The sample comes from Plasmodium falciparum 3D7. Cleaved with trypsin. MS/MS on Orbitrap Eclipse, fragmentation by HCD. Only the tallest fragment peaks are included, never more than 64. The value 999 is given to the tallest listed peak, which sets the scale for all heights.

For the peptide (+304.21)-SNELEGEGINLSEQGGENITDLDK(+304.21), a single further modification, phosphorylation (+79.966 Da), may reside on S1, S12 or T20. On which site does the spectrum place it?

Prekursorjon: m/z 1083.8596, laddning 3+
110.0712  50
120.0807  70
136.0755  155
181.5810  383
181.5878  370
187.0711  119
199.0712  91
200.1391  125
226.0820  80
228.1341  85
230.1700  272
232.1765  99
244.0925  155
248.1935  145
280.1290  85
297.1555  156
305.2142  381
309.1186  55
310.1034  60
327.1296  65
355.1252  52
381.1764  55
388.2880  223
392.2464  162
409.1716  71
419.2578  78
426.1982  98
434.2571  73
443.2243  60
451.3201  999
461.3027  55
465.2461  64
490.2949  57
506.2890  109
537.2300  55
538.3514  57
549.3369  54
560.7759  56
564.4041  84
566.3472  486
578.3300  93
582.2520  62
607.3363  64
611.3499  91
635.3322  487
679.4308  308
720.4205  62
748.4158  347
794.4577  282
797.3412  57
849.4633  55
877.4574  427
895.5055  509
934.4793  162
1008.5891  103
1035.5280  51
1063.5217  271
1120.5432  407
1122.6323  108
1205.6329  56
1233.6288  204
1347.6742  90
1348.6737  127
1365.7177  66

A fit to y5 at 895.5055, y6 at 1008.5891 and y7 at 1122.6323 is obtained with S12 and not with T20. The fragment evidence, b3 at 635.3322, b5 at 877.4574 and b8 at 1120.5432, agrees with S12 but not with S1. The modification is assigned to S12: (+304.21)-SNELEGEGINLS(+79.97)EQGGENITDLDK(+304.21).

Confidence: almost certain
Ion assignments: {"y1": 451.3201, "y5": 895.5055, "b3": 635.3322, "y2": 566.3472, "b5": 877.4574, "b8": 1120.5432, "intact tag": 305.2142, "b4": 748.4158, "y3": 679.4308, "y4": 794.4577, "b7": 1063.5217, "b9": 1233.6288, "b1": 392.2464, "b6": 934.4793, "int NE": 244.0925, "b10 isotope": 1348.6737, "int IN-CO": 200.1391, "int EG": 187.0711, "b2": 506.2890, "y7": 1122.6323, "y6": 1008.5891, "b10": 1347.6742, "int IN": 228.1341, "int NE-H2O": 226.0820, "y10": 1365.7177, "a3": 607.3363, "a4": 720.4205, "a9": 1205.6329, "a5": 849.4633, "a7": 1035.5280}